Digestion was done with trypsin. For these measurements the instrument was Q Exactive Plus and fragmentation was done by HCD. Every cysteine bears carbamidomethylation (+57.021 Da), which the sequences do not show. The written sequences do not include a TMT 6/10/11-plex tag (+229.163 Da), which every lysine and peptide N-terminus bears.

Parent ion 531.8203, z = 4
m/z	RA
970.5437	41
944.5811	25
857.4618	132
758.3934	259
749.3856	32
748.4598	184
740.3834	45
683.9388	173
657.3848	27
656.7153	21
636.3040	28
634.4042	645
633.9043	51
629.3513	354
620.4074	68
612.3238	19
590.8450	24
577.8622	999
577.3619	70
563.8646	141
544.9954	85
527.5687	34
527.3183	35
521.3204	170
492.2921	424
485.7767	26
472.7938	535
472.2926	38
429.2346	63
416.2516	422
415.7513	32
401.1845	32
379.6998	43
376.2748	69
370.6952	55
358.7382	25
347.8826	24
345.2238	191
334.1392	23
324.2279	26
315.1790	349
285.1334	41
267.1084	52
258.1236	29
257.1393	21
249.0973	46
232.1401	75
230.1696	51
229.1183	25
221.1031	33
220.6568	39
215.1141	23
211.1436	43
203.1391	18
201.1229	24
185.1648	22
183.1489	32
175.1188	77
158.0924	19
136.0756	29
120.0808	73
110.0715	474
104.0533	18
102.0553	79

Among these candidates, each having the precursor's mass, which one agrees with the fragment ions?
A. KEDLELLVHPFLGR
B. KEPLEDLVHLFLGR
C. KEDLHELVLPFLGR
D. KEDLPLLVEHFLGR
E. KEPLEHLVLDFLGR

Answer: D, KEDLPLLVEHFLGR. b and y ions matched to peaks: 10 for A, 6 for B, 10 for C, 23 for D and 6 for E.

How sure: secure
Ions assigned:
imm(E)	102.0553
imm(H)	110.0715
imm(F)	120.0808
y1-NH3	158.0924
y1	175.1188
int LP-CO	183.1489
int DL-CO	201.1229
int LP	211.1436
y2-NH3	215.1141
int DL	229.1183
whole tag	230.1696
y2	232.1401
int EH-H2O	249.0973
int HF-CO	257.1393
int EH	267.1084
int HF	285.1334
y5 2+	315.1790
int LPL	324.2279
y3	345.2238
b2 2+	358.7382
y6-H2O 2+	370.6952
y6 2+	379.6998
b3 2+	416.2516
y7 2+	429.2346
b4 2+	472.7938
y8 2+	485.7767
y4	492.2921
b5 2+	521.3204
parent-H2O 4+	527.3183
parent-H2O 4+ isotope	527.5687
b10 3+	544.9954
b6 2+	577.8622
y10 2+	590.8450
y5-NH3	612.3238
y5	629.3513
b7 2+	634.4042
b8 2+	683.9388
y6-H2O	740.3834
b9 2+	748.4598
y6	758.3934
y7	857.4618
b4	944.5811
y8	970.5437